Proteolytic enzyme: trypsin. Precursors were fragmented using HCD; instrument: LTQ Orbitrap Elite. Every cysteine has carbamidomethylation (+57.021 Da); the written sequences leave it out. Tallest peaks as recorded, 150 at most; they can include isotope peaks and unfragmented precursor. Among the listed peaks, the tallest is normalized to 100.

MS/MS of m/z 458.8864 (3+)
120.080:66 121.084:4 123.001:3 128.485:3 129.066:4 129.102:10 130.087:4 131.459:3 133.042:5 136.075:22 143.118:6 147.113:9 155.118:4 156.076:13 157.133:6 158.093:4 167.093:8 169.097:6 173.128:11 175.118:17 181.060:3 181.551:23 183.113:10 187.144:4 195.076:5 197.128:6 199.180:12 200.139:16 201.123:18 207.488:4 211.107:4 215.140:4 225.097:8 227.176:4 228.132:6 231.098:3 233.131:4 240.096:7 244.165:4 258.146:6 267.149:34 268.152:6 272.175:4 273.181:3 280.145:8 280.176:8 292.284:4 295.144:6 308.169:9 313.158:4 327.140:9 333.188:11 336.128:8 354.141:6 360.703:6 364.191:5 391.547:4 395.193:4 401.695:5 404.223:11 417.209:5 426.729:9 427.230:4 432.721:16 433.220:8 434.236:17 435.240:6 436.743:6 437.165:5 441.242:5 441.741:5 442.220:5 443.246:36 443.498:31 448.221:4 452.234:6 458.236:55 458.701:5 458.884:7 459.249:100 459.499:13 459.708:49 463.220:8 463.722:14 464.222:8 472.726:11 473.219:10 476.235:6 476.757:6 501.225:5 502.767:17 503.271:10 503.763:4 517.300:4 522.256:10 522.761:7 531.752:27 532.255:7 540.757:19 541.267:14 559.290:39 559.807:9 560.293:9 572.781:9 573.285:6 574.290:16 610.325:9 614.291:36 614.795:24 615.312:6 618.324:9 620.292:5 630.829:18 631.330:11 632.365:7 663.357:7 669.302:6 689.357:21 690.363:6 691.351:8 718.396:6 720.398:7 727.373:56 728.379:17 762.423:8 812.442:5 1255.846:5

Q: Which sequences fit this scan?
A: FFESHPAPSAER (near certain, 99%)

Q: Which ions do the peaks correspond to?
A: y1 at 175.118, y5++ at 280.145, y7 at 727.373, y7++ at 364.191, y8++ at 432.721, y9++ at 476.235, y10++ at 540.757, y11++ at 614.291, b2 at 295.144, y1-NH3 at 158.093, y5-H2O at 541.267, y10-H2O++ at 531.752, a2 at 267.149, parent+++ at 458.884, int. ESH-H2O at 336.128, int. ESH at 354.141, F immonium at 120.080, F immonium M+1 at 121.084, a2 M+1 at 268.152, y8++ M+1 at 433.220, y10-H2O++ M+1 at 532.255, y11++ M+1 at 614.795, y7 M+1 at 728.379

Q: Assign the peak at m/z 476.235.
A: Peak at m/z 476.235, assigned y9++: the last 9 residues (SHPAPSAER), charge 2+.

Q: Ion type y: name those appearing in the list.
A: y1, y5, y7, y8, y9, y10 and y11.

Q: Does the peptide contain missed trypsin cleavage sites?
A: There are none.

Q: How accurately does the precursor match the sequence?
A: We calculate m/z 458.8861, so the error is +0.7 ppm.